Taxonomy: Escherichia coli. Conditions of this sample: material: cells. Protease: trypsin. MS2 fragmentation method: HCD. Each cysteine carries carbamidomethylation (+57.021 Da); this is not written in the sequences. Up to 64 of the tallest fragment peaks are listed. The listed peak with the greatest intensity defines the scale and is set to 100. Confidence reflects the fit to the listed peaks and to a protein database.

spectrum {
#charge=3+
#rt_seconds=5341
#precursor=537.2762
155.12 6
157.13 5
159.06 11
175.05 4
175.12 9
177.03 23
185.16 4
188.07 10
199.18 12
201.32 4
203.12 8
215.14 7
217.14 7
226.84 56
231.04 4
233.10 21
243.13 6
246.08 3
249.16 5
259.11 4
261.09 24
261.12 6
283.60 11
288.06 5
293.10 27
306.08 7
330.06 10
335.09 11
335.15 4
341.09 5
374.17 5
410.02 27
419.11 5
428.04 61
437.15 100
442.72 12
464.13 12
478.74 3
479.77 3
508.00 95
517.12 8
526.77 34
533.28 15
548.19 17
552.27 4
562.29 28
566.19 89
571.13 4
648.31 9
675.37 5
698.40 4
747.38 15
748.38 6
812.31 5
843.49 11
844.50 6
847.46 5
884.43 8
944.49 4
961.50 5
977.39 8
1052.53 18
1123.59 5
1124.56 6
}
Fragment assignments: 175.12: y1; 533.28: y4; 648.31: y5; 747.38: y6; 884.43: y7; 442.72: y7^2; 1052.53: y9; 526.77: y9^2; 562.29: y10^2; 675.37: y12^2; 261.09: b2; 374.17: b3; 944.49: b9-H2O; 233.10: a2
Leading candidate: MELIAPAHVDNPFR [99%]
Molecular formula: C72H112N20O20S | Calculated mass: 1608.8082 Da | Matched intensity: 22% | From protein: Probable ATP-binding protein YheS (yheS, P63390) | Neutral mass: 1608.807 Da | Order taken from the database: M1-E2, P6-A7, N11-F13